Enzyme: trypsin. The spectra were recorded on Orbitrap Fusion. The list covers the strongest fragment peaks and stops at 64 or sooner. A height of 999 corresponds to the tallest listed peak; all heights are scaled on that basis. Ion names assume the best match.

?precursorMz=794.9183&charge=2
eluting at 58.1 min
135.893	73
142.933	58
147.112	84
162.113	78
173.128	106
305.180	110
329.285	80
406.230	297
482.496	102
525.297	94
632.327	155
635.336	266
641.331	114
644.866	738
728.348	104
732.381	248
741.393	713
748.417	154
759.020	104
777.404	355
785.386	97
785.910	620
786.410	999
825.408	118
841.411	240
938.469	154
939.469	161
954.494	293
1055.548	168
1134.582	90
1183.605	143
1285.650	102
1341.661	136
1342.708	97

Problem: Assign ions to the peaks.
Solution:
  147.112 y1 +K
  305.180 y3 +GT
  406.230 y4 +T
  635.336 y6 +TQ
  748.417 y7 +L
  644.866 y12(2+)
  841.411 b8
  954.494 b9 +L
  1055.548 b10 +T
  1183.605 b11 +Q
  1341.661 b13 +TG
  785.910 precursor-H2O(2+)
  786.410 precursor-NH3(2+)

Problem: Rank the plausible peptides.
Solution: NADGRDVLLTQTGTK
Reliability: 99%

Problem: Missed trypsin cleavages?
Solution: 1 skipped, after R5.

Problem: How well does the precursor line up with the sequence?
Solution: Taking 794.9181 as the calculated m/z, the error equals +0.3 ppm.

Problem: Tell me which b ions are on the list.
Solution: b8, b9, b10, b11 and b13.

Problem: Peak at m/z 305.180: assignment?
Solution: m/z 305.180 corresponds to y3, i.e. the last 3 residues (GTK), charge 1+.